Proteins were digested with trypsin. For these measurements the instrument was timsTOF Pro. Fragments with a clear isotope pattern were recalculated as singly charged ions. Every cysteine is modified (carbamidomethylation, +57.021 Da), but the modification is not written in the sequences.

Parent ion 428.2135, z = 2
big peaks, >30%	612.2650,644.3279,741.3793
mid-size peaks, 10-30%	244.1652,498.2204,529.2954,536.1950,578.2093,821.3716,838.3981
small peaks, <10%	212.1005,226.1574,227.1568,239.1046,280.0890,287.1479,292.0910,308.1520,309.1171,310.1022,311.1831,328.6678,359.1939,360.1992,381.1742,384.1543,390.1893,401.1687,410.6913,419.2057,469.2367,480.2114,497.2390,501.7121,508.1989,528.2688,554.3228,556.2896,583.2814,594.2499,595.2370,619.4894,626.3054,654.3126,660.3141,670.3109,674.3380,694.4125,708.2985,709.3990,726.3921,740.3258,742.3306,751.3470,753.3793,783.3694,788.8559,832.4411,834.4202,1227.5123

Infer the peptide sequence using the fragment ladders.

The 2+ precursor ion, m/z 428.2135, has neutral mass 854.412 Da.

Start at 19.018 (water plus a proton) and follow the y series from the C-terminus:
y2 244.1652: +225.1474 = perhaps K + P (order unknown)
y3 359.1939: +115.0287 = D
y5 529.2954: +170.1015 = perhaps A + V, or G + L/I (order unknown)
y6 644.3279: +115.0325 = D
y7 741.3793: +97.0514 = P
Subtract the last y ion from the whole peptide (MH+): 114.04 = N

We read the b series from the N-terminus, starting from a proton (1.007):
b2 212.1005: +211.0932 = perhaps N + P (order unknown)
b4 384.1543: +172.0538 = perhaps D + G (order unknown)
b5 497.2390: +113.0847 = L/I
b6 612.2650: +115.0260 = D
How far from the last b ion to MH+ minus water? 225.14 = perhaps K + P (order unknown)

Between the cleavages of b 384.1543 and y 529.2954, by the precursor mass: 57.02 = G

These steps get as far as NPDGLD<gap 225.1474>, leaving the gaps open. L = Leu or Ile.

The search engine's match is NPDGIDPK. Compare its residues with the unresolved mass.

225.1474 = PK (calculated 225.148)
Total: 854.413 Da calculated, 854.412 Da from the precursor.

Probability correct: 99%
Marked peaks: b2 at 212.1005, y2-H2O at 226.1574, y2 at 244.1652, b3-H2O at 309.1171, b3-NH3 at 310.1022, y3 at 359.1939, b4 at 384.1543, internal DGID at 401.1687, p-H2O++ at 419.2057, b5-NH3 at 480.2114, b5 at 497.2390, internal PDGID at 498.2204, y5 at 529.2954, b6-H2O at 594.2499, b6-NH3 at 595.2370, b6 at 612.2650, y6-H2O at 626.3054, y6 at 644.3279, y7 at 741.3793